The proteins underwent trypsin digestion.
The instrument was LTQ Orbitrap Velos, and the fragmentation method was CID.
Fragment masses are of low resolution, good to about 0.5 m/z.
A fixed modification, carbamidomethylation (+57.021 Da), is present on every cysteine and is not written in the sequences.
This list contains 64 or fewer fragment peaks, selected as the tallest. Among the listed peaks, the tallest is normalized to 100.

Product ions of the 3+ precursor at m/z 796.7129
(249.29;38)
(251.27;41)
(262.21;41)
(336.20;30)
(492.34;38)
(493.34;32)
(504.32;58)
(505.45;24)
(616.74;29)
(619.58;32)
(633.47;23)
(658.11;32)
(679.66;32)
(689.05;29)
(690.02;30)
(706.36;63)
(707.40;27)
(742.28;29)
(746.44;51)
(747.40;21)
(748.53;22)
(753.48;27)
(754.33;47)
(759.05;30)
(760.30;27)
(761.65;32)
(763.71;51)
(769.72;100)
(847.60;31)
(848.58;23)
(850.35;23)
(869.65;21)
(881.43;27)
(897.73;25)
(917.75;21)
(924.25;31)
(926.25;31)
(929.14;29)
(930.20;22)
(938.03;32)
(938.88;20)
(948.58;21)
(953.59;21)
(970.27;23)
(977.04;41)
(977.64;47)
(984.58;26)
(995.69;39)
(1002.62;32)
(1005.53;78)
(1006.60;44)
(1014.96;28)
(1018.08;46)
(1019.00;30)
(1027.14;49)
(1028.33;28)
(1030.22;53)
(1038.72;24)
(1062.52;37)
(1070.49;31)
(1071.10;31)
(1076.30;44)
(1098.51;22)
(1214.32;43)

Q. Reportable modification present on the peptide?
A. Yes, it has cyclisation to pyroglutamate on the N-terminus, oxidation on M7 and oxidation on M10.

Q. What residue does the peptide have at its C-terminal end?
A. R, arginine.

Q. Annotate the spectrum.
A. 262.21 -> y(2), 336.20 -> b(3), 504.32 -> y(4), 505.45 -> y(4) isotope, 616.74 -> y(11)++, 690.02 -> y(12)++, 706.36 -> y(6), 707.40 -> y(6) isotope, 746.44 -> y(13)++, 869.65 -> y(15)++, 917.75 -> y(16)-H2O++, 948.58 -> y(8), 970.27 -> y(17)++, 1005.53 -> y(9), 1006.60 -> y(9) isotope, 1027.14 -> y(18)++, 1070.49 -> y(19)++, 1098.51 -> b(20)-H2O++

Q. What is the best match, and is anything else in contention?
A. (-17.03)-QHSNSNM(+15.99)VIM(+15.99)LIGNKSDLESR (99%)

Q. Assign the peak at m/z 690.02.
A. The ion observed at m/z 690.02 is y(12)++. It represents the last 12 residues (MLIGNKSDLESR), charge 2+.

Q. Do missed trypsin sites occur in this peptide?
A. 1, C-terminal to K15.